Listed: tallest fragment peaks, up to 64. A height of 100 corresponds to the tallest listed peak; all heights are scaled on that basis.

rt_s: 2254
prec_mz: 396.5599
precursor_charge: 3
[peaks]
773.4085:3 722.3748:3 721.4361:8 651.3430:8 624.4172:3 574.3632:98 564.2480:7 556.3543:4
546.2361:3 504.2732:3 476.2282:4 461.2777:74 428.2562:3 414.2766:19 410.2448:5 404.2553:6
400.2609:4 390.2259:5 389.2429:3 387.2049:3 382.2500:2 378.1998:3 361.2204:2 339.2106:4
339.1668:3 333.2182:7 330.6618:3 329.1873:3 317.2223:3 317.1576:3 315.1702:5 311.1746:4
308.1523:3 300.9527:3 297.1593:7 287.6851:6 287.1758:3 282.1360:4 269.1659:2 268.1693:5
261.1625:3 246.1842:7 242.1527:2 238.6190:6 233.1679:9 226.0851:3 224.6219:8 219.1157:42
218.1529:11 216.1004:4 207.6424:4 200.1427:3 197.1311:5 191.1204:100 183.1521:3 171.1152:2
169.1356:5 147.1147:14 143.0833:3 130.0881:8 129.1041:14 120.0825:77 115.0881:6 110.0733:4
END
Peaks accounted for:
147.1147 → y1
218.1529 → y2
317.2223 → y3
414.2766 → y4
207.6424 → y4++
624.4172 → y6
564.2480 → b5
129.1041 → y1-H2O
130.0881 → y1-NH3
200.1427 → y2-H2O
546.2361 → b5-H2O
110.0733 → immonium H
Top candidate: (-17.03)-QDLHSPLPVAK
Est. probability: 0.90
Mods: cyclisation to pyroglutamate on the N-terminus; Elemental formula: C54H86N14O16; Theoretical neutral mass: 1186.6346 Da; Mass error: +19.5 ppm; Bonds covered: 5 of 10; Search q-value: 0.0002; From protein: ATP synthase subunit alpha (atpA, A0AAW9K0G7); Residues: 422-432; Organism: Carnobacterium maltaromaticum; Precursor neutral mass: 1186.658 Da; Order taken from the database: Q1-S5, P6-L7

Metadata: Conditions of this sample: material: bacterial cells; medium: meat simulation medium; time: exponential growth phase. The digestion used trypsin. The instrument in this experiment was Q Exactive HF-X; ions were fragmented by HCD.